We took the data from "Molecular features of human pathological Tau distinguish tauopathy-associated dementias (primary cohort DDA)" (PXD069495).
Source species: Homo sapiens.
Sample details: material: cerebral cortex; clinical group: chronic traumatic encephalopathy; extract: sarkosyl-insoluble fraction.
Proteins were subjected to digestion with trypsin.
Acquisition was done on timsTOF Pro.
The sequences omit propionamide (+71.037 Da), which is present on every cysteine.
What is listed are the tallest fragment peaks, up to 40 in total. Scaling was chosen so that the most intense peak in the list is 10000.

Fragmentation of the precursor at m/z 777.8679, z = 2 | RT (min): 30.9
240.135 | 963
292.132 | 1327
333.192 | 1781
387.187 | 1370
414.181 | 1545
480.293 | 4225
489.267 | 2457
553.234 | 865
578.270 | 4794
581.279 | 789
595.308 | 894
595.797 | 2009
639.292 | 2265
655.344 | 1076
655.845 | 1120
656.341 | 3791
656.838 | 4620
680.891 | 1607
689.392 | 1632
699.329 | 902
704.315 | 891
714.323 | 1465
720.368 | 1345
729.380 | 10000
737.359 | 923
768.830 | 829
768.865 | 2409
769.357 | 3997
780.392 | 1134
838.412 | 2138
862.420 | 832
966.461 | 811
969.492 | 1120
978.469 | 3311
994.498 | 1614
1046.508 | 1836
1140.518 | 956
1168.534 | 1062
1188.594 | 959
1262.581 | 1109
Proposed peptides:
1. EKECGVTAAFDASR, probability 0.90
Modifications: only the fixed ones | Elemental formula: C64H103N19O24S | Error: +4.4 ppm | Matched intensity: 21% | Backbone bonds with an ion: 5 of 13 | Protein: Numb-like protein (NUMBL, Q9Y6R0) | Residues: 203-216 | Organism: Homo sapiens | Order not shown by the fragments: E1-E3, G5-V6, A8-D11, A12-R14
Interpreted peaks:
* 333.192 = y3
* 737.359 = y7
* 838.412 = y8
* 994.498 = y10
* 1168.534 = y11
* 387.187 = b3
* 240.135 = b2-18
* 768.865 = p-18(2+)
* 769.357 = p-17(2+)